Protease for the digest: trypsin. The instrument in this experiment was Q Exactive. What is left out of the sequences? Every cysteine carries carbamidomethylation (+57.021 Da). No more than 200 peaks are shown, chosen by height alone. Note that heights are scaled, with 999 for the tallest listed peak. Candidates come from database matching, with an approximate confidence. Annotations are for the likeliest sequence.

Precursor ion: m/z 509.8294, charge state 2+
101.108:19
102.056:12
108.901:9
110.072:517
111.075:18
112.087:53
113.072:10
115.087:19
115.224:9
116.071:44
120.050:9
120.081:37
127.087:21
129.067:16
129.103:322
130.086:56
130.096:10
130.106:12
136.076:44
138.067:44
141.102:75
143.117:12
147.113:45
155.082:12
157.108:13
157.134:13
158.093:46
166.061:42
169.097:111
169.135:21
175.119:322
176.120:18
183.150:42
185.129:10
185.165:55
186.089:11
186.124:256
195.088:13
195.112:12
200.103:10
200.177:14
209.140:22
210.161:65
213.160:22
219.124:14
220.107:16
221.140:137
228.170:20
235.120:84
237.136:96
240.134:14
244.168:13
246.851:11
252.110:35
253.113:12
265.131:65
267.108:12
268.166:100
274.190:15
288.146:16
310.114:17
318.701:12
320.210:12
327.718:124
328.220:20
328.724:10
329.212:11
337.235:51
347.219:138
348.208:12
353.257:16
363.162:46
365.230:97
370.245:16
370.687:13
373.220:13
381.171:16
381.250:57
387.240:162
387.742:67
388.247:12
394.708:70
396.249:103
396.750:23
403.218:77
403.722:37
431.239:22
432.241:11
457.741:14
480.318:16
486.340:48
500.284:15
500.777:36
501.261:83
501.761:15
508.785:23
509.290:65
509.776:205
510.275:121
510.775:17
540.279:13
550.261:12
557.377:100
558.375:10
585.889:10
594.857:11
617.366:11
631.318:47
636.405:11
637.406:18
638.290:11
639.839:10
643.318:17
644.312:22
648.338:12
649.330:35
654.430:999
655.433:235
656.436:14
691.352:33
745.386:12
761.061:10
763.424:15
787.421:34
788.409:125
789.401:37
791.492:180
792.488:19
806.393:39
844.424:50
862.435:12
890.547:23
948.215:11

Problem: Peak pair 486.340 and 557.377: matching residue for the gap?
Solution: The step is 71.037; alanine (A) has residue mass 71.037 and matches it.

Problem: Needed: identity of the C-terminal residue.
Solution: Arginine, written R.

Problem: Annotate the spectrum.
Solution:
175.119: y1 +R
274.190: y2 +V
486.340: y4 +VI
557.377: y5 +A
654.430: y6 +P
327.718: y6(2+)
791.492: y7 +H
396.249: y7(2+)
890.547: y8 +V
228.170: b2 +KV
365.230: b3 +H
157.108: y1-H2O
158.093: y1-NH3
370.245: y3-NH3
637.406: y6-NH3
210.161: b2-H2O
347.219: b3-H2O
348.208: b3-NH3
101.108: a1
200.177: a2
337.235: a3
141.102: int. PA-CO
169.097: int. PA
185.165: int. VI-CO
209.140: int. VH-CO
213.160: int. VI
235.120: int. HP
237.136: int. VH
268.166: int. PAV
381.250: int. PAVI
480.318: int. PAVIV
110.072: imm. H
112.087: imm. R-NH3
111.075: imm. H isotope
176.120: y1 isotope
328.220: y6(2+) isotope
328.724: y6(2+) 2nd isotope
396.750: y7(2+) isotope
558.375: y5 isotope
655.433: y6 isotope
656.436: y6 2nd isotope

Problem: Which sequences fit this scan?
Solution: KVHPAVIVR
Reliability: very strong

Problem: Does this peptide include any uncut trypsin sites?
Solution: No cut occurred after K1, so the count is 1.

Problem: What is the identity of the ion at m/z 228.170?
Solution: Peak m/z 228.170 -> b2: the first 2 residues (KV), charge 1+.